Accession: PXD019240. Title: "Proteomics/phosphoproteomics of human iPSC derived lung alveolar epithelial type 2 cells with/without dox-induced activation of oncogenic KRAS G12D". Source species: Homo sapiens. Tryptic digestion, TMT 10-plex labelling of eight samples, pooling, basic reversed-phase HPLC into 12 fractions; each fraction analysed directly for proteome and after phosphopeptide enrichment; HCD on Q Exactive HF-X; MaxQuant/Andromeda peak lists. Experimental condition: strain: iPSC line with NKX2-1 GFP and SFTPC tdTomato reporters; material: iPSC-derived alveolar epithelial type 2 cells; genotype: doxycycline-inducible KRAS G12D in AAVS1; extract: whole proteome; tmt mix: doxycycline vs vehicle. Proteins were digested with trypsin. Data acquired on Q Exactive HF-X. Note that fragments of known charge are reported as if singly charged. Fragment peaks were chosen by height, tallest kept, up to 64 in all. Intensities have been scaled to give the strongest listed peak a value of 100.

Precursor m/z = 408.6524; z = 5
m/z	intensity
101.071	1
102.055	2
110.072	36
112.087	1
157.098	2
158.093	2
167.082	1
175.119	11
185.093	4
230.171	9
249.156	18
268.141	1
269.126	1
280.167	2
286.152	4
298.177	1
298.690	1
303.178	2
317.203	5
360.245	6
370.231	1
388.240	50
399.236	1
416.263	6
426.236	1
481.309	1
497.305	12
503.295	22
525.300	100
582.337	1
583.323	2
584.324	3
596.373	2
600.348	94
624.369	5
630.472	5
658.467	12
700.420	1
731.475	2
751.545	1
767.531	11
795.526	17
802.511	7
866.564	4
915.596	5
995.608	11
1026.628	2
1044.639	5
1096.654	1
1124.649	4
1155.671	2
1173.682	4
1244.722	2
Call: [+229.1629]-AK[+229.1629]HAEELAAQK[+229.1629]R - 0.99
Chemical formula: C81[13C]12H158N23[15N]3O24; Error: +0.0 ppm; Cleavages seen: 9 of 11; Source protein: Cyclin-T1 (CCNT1, O60563); Taxon: Homo sapiens; Precursor neutral mass: 2038.226 Da
Fragment annotation: 101.071 [immonium Q]; 102.055 [immonium E]; 110.072 [immonium H]; 112.087 [immonium R-NH3]; 158.093 [y1-NH3]; 175.119 [y1]; 230.171 [tag ion]; 503.295 [b10^3]; 630.472 [a2]; 658.467 [b2]; 731.475 [y4]; 767.531 [a3]; 795.526 [b3]; 802.511 [y5]; 866.564 [b4]; 915.596 [y6]; 995.608 [b5]; 1026.628 [y7-H2O]; 1044.639 [y7]; 1096.654 [a6]; 1124.649 [b6]; 1155.671 [y8-H2O]; 1173.682 [y8]; 1244.722 [y9]